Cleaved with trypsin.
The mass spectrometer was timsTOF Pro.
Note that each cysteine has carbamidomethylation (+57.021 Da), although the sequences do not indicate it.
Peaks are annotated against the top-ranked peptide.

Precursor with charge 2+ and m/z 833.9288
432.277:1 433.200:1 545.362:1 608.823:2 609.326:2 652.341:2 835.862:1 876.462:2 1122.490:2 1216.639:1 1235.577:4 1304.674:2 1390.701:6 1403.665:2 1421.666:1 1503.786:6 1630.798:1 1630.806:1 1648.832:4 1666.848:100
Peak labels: {"432.277": "y4", "433.200": "b4-H2O", "545.362": "y5", "608.823": "y11^2", "609.326": "y11^2 isotope", "652.341": "y12^2", "876.462": "y8", "1122.490": "b10", "1216.639": "y11", "1235.577": "b11", "1390.701": "y13", "1403.665": "b13-H2O", "1421.666": "b13", "1503.786": "y14", "1666.848": "precursor"}
Candidates, best first: {"YLSSPDKDTDIVSVK": "confident, 99%"}
Modified residues: none
Elemental formula: C73H119N17O27
Calculated monoisotopic mass: 1665.8461 Da
Mass error: -1.8 ppm
Bond coverage: 8 of 14
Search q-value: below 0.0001
Observed mass: 1665.843 Da